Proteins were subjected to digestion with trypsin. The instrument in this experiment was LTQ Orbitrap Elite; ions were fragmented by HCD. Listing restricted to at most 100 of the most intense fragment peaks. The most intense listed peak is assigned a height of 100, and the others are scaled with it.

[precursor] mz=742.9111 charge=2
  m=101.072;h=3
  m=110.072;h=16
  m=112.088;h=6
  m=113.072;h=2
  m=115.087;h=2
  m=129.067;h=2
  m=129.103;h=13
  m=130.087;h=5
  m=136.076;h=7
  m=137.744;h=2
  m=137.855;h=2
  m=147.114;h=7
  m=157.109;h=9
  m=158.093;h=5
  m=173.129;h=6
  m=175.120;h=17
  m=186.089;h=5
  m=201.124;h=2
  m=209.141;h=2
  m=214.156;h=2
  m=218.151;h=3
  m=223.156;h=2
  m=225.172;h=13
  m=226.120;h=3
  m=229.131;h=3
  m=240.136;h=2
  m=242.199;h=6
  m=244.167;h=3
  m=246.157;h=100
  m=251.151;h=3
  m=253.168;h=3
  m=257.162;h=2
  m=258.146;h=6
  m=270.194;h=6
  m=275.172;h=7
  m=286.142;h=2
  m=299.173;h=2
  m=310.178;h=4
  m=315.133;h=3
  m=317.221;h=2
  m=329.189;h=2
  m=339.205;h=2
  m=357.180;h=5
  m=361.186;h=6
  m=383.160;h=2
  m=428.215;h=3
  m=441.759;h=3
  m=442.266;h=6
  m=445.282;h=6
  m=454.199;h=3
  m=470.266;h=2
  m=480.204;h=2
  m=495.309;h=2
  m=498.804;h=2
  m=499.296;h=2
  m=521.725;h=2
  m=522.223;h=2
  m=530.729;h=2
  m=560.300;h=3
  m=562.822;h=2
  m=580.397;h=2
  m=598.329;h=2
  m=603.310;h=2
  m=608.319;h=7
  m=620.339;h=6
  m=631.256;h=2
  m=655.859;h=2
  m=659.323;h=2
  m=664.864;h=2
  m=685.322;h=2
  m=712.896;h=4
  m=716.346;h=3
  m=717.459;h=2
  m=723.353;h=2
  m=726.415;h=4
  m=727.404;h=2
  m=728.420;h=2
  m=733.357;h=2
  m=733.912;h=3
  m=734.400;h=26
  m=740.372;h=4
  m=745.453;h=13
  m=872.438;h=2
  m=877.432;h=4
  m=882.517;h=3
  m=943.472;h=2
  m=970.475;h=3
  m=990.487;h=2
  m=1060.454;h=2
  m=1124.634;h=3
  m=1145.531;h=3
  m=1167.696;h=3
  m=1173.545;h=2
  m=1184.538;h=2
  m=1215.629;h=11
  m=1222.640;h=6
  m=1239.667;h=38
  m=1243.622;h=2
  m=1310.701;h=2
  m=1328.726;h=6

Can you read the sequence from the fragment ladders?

Given a precursor m/z of 742.9111 and a charge of 2+, the neutral mass equals 1483.808 Da.

In the y series, reading runs from the C-terminus and begins at water plus a proton (19.018):
y1 175.120: +156.102 = R
y2 246.157: +71.037 = A
y3 361.186: +115.029 = D
y5 603.310: +242.124 = a gap (could be E + L/I, or K + N, in either order)
y6 740.372: +137.062 = H
y7 877.432: +137.060 = H
y ion 1215.629: +338.197 = a gap (residues unknown)
y ion 1328.726: +113.097 = L/I
The whole peptide (MH+) lies 156.09 above the last y ion, matching R

b series | from N-terminus | start H+ (1.007):
b2 270.194: +269.187 = a gap (could be L/I + R, in either order)
b4 495.309: +225.115 = a gap (could be P + Q, in either order)
b6 745.453: +250.144 = a gap (could be H + L/I, in either order)
b7 882.517: +137.064 = H
b9 1124.634: +242.117 = a gap (could be E + L/I, or N + Q, in either order)
b10 1239.667: +115.033 = D
b11 1310.701: +71.034 = A
Spacing between the final b ion and MH+ minus water: 156.10 = R

b 495.309 plus y 877.432 differs from the neutral mass plus two protons by 113.08 = L/I

From these steps alone: RL{225.115}LHH{242.117}DAR. I and L are not distinguished.

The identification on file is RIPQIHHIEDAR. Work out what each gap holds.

PQ accounts for the 225.115 gap (calc. 225.111).
IE accounts for the 242.117 gap (calc. 242.127).
Its calculated mass is 1483.801 Da, and the precursor gives 1483.808.

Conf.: 99%
Fragment ions: 246.157 [y2] | 1239.667 [b10] | 734.400 [precursor-NH3(2+)] | 175.120 [y1] | 110.072 [H immonium] | 745.453 [b6] | 1215.629 [y10] | 157.109 [y1-H2O] | 608.319 [y10(2+)] | 1222.640 [b10-NH3] | 242.199 [a2] | 1328.726 [y11] | 620.339 [b10(2+)] | 270.194 [b2] | 112.088 [R-NH3 immonium] | 361.186 [y3] | 158.093 [y1-NH3] | 877.432 [y7] | 740.372 [y6] | 253.168 [b2-NH3] | 441.759 [b7(2+)] | 226.120 [internal PQ] | 1124.634 [b9] | 733.912 [precursor-H2O(2+)] | 882.517 [b7] | 229.131 [y2-NH3] | 251.151 [internal IH] | 101.072 [Q immonium] | 664.864 [y11(2+)] | 655.859 [b11(2+)] | 717.459 [a6] | 1310.701 [b11] | 495.309 [b4] | 339.205 [internal IPQ] | 562.822 [b9(2+)] | 223.156 [internal IH-CO] | 603.310 [y5] | 723.353 [y6-NH3] | 728.420 [b6-NH3]